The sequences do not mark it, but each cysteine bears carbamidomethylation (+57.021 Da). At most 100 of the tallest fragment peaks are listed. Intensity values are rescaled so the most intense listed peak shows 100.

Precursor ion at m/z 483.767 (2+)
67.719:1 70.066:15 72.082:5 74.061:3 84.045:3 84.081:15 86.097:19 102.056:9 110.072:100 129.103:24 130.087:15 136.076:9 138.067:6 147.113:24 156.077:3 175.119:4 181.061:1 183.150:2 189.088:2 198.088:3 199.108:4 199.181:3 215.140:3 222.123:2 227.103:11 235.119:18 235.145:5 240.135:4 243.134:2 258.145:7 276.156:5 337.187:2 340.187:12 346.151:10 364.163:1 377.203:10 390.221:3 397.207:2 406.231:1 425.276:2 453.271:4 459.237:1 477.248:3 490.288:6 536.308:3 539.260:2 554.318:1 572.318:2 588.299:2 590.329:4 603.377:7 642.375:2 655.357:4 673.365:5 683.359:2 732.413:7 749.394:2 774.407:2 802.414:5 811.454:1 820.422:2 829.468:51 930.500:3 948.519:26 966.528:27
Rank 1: HPEILTEK (prob. 99%)
Molecular formula: C43H71N11O14 | Theoretical neutral mass: 965.5182 Da | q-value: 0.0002 | Source protein: Hsp90 chaperone protein kinase-targeting subunit (SMACR_01906, A0A8S8ZTC9) | Taxon: Sordaria macrospora | Observed mass: 965.519 Da | Stretches of unproven order: none
Peak annotations:
y1 147.113
y2 276.156
y3 377.203
y4 490.288
y5 603.377
y6 732.413
y7 829.468
b2 235.119
b3 364.163
b4 477.248
b5 590.329
b7 820.422
y1-H2O 129.103
y1-NH3 130.087
y2-H2O 258.145
y7-H2O 811.454
y7-H2O^2 406.231
b3-H2O 346.151
b4-H2O 459.237
b5-H2O 572.318
b6-H2O 673.365
b6-H2O^2 337.187
b7-H2O 802.414
prec 966.528
int(PE-CO) 199.108
int(LT) 215.140
int(PE) 227.103
int(EI) 243.134
int(PEI) 340.187
int(PEIL) 453.271
int(PEILT) 554.318
int(PEILTE) 683.359
immonium P 70.066
immonium T 74.061
immonium E-H2O 84.045
immonium K-NH3 84.081
immonium L/I 86.097
immonium E 102.056
immonium H 110.072

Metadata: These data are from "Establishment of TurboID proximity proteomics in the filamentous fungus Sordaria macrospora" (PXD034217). Organism(s): Sordaria macrospora. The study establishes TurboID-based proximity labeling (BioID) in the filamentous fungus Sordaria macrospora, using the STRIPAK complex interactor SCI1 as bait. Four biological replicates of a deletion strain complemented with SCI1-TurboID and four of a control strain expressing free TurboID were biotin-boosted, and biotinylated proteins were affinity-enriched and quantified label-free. Mycelium ground in liquid nitrogen, lysed, SDS-denatured; biotinylated proteins enriched on Strep-Tactin Sepharose, short SDS-PAGE, in-gel trypsin digest, C18 StageTips; nanoLC C18 50 cm, Q Exactive HF, HCD, label-free quantification (MaxQuant). Digestion was done with trypsin. The instrument used was Q Exactive HF. Note that fragments of known charge are reported as if singly charged.